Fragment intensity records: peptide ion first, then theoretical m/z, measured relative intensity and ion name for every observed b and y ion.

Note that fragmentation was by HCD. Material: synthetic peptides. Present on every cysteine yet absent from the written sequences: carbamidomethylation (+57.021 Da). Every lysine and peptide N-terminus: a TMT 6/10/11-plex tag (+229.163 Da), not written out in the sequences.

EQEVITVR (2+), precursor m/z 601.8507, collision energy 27
175.119 999 y(1)
274.187 90 y(2)
359.213 430 b(1)
375.235 120 y(3)
487.271 150 b(2)
587.388 370 y(5)
616.314 500 b(3)
715.382 290 b(4)
828.466 370 b(5)
844.489 250 y(7)
929.514 260 b(6)
1028.583 190 b(7)

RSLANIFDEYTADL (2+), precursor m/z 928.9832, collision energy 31
132.102 40 y(1)
247.129 150 y(2)
318.166 20 y(3)
386.271 20 b(1)
419.214 40 y(4)
473.303 20 b(2)
516.314 80 b(7)^2
573.827 999 b(8)^2
582.277 20 y(5)
586.387 30 b(3)
638.348 669 b(9)^2
657.424 50 b(4)
719.880 340 b(10)^2
770.404 310 b(11)^2
805.922 140 b(12)^2
863.436 689 b(13)^2
884.552 80 b(6)
1031.620 60 b(7)
1146.647 120 b(8)
1275.689 110 b(9)
1438.753 40 b(10)
1539.800 10 b(11)

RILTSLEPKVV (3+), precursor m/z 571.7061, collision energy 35
118.086 20 y(1)
193.639 20 b(1)^2
217.155 60 y(2)
306.723 20 b(3)^2
336.236 180 y(4)^2
357.247 30 b(4)^2
400.763 160 b(5)^2
457.305 260 b(6)^2
521.827 999 b(7)^2
570.353 50 b(8)^2
574.413 110 y(3)
612.439 10 b(3)
671.465 889 y(4)
713.487 10 b(4)
748.982 100 b(9)^2
798.516 20 b(10)^2
800.508 150 y(5)
913.592 80 y(6)
1000.624 20 y(7)
1042.646 140 b(7)

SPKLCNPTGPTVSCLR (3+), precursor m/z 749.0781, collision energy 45
175.119 999 y(1)
268.136 40 y(4)^2
288.203 170 y(2)
317.202 519 b(1)
386.260 539 b(3)^2
442.802 160 b(4)^2
448.234 120 y(3)
522.817 240 b(5)^2
535.266 240 y(4)
579.839 490 b(6)^2
628.365 60 b(7)^2
634.334 180 y(5)
678.889 110 b(8)^2
707.400 110 b(9)^2
735.382 140 y(6)
771.513 110 b(3)
832.435 250 y(7)
889.456 500 y(8)
990.504 260 y(9)
1087.556 549 y(10)
1158.671 100 b(6)
1201.599 120 y(11)
1361.630 60 y(12)
1474.714 50 y(13)

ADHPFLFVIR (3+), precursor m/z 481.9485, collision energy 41
175.119 200 y(1)
277.150 70 b(3)^2
288.203 40 y(2)
301.207 90 b(1)
325.677 20 b(4)^2
387.271 60 y(3)
399.211 40 b(5)^2
416.234 999 b(2)
455.753 20 b(6)^2
534.340 200 y(4)
553.293 400 b(3)
647.424 280 y(5)
794.492 220 y(6)
891.545 60 y(7)

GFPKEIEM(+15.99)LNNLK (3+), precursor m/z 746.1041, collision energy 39
287.192 410 b(1)
376.276 999 y(1)
434.260 589 b(2)
444.789 180 b(4)^2
489.360 340 y(2)
509.310 969 b(5)^2
531.313 30 b(3)
565.852 400 b(6)^2
603.403 320 y(3)
630.374 879 b(7)^2
703.891 130 b(8)^2
717.446 380 y(4)
760.433 30 b(9)^2
817.455 40 b(10)^2
830.530 180 y(5)
874.476 40 b(11)^2
888.571 30 b(4)
902.026 30 y(11)^2
931.018 20 b(12)^2
977.565 20 y(6)
1017.613 60 b(5)
1130.697 30 b(6)
1259.740 40 b(7)

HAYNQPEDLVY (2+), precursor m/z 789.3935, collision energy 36
182.081 40 y(1)
281.150 30 y(2)
367.229 230 b(1)
422.219 320 b(5)^2
438.266 320 b(2)
470.746 20 b(6)^2
535.267 30 b(7)^2
592.780 140 b(8)^2
601.330 340 b(3)
715.372 609 b(4)
843.431 999 b(5)
1069.526 20 b(7)
1184.553 200 b(8)
1297.637 20 b(9)